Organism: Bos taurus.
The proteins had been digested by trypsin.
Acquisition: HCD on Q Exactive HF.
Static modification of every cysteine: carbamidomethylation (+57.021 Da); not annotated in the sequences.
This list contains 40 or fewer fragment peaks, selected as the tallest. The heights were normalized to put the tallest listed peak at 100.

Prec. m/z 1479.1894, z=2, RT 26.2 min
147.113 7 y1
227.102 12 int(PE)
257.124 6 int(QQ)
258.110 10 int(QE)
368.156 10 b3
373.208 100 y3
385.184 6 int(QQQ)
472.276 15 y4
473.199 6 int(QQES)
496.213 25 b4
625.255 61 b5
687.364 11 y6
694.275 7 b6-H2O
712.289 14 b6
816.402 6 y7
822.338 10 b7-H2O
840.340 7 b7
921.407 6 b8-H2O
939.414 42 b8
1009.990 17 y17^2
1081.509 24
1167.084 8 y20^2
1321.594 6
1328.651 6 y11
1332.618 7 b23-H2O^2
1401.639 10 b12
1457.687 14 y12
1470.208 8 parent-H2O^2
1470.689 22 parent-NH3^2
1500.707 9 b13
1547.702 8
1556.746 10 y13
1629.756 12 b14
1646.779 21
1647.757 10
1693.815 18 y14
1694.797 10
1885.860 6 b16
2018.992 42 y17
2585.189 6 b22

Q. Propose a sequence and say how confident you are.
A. [Gln->pyro-Glu]-QQQQESQVPEVHVEQQQQESQVPEK
Estimated probability: 99%
Next best: nothing close

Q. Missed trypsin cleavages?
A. None were missed.